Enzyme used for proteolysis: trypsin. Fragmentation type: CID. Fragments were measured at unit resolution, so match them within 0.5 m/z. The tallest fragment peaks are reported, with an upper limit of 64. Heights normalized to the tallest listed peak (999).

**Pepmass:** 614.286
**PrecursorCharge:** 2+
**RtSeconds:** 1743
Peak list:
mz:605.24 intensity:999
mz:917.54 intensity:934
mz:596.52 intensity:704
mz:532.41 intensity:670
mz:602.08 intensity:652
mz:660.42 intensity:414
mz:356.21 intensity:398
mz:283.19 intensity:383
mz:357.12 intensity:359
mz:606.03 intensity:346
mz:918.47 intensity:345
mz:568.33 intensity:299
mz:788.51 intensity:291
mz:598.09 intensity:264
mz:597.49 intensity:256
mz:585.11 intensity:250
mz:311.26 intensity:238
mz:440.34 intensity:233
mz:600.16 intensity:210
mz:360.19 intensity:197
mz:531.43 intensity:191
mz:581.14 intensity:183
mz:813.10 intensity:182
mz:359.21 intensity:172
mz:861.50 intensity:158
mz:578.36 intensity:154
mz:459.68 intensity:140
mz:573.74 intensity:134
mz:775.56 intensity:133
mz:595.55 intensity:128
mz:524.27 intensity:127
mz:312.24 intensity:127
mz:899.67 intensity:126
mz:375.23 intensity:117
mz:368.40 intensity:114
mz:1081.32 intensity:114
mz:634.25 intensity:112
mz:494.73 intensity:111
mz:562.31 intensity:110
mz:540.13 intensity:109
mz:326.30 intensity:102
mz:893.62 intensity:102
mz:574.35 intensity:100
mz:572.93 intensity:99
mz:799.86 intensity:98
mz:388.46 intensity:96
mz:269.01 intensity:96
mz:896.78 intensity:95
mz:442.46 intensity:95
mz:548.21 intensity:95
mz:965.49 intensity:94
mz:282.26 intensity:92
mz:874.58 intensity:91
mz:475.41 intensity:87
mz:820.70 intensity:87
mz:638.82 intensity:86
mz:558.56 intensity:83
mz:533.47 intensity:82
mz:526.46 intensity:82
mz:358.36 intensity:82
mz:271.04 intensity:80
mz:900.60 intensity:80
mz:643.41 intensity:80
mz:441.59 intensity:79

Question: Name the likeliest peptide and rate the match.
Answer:
  YFEQQGDNVK (confidence 99%)

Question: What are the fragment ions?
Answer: [(283.19, "a2"), (311.26, "b2"), (360.19, "y3"), (440.34, "b3"), (475.41, "y4"), (532.41, "y5"), (533.47, "y5 M+1"), (568.33, "b4"), (605.24, "precursor-H2O(2+)"), (643.41, "y6-NH3"), (660.42, "y6"), (788.51, "y7"), (917.54, "y8"), (918.47, "y8 M+1"), (965.49, "b8-NH3")]

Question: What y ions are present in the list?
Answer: y3, y4, y5, y6, y7 and y8.

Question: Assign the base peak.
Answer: The m/z 605.24 peak is precursor-H2O(2+), meaning the whole peptide after loss of water.

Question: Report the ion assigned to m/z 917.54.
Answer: It is y8 at m/z 917.54: the last 8 residues (EQQGDNVK), charge 1+.